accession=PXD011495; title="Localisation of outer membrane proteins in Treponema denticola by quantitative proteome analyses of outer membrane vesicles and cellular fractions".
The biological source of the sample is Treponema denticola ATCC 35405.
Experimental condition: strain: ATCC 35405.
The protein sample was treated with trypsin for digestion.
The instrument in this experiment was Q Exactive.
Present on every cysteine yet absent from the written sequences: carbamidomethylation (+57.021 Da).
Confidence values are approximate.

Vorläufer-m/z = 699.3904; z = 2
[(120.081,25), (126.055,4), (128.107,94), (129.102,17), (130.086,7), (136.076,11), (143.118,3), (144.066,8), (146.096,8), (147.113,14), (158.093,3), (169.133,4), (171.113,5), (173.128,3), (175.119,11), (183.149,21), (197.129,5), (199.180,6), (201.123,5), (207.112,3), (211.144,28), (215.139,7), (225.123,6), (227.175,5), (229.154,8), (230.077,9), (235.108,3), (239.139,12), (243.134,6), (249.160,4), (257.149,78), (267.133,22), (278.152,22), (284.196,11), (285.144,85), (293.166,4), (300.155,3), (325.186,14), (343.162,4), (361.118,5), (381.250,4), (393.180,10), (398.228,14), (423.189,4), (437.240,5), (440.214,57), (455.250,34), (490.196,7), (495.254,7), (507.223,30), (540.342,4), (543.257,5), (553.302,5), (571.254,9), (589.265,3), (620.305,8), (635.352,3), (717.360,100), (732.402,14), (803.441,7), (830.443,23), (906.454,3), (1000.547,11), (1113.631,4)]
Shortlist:
1. [+42.0106]-LELGIIPINDMK (highly likely, 85%)
Formula: C63H108N14O19S | Intensity explained: 82% | Cleavages seen: 10 of 11 | Protein: Glycine reductase complex proprotein GrdE2 (grdE-2, Q73KU7) | Taxon: Treponema denticola | Precursor neutral mass: 1396.766 Da
Peak identities:
[(120.081,25) (none), (126.055,4) (none), (128.107,94) (a1), (129.102,17) (y1-H2O), (130.086,7) (y1-NH3), (136.076,11) (none), (143.118,3) (internal-LG-CO), (144.066,8) (none), (146.096,8) (none), (147.113,14) (y1), (158.093,3) (none), (169.133,4) (none), (171.113,5) (internal-LG), (173.128,3) (none), (175.119,11) (none), (183.149,21) (internal-IP-CO), (197.129,5) (none), (199.180,6) (internal-II-CO), (201.123,5) (none), (207.112,3) (none), (211.144,28) (internal-IP), (215.139,7) (internal-EL-CO), (225.123,6) (internal-EL-H2O), (227.175,5) (internal-II), (229.154,8) (none), (230.077,9) (internal-ND), (235.108,3) (none), (239.139,12) (none), (243.134,6) (internal-EL), (249.160,4) (none), (257.149,78) (a2), (267.133,22) (b2-H2O), (278.152,22) (y2), (284.196,11) (internal-LGI), (285.144,85) (b2), (293.166,4) (none), (300.155,3) (internal-ELG), (325.186,14) (internal-PIN), (343.162,4) (internal-IND), (361.118,5) (internal-NDM), (381.250,4) (internal-GIIP), (393.180,10) (y3), (398.228,14) (b3), (423.189,4) (none), (437.240,5) (b4-H2O), (440.214,57) (internal-PIND), (455.250,34) (b4), (490.196,7) (y4-NH3), (495.254,7) (none), (507.223,30) (y4), (540.342,4) (none), (543.257,5) (none), (553.302,5) (none), (571.254,9) (internal-PINDM), (589.265,3) (none), (620.305,8) (y5), (635.352,3) (none), (717.360,100) (y6), (732.402,14) (none), (803.441,7) (none), (830.443,23) (y7), (906.454,3) (none), (1000.547,11) (y9), (1113.631,4) (y10)]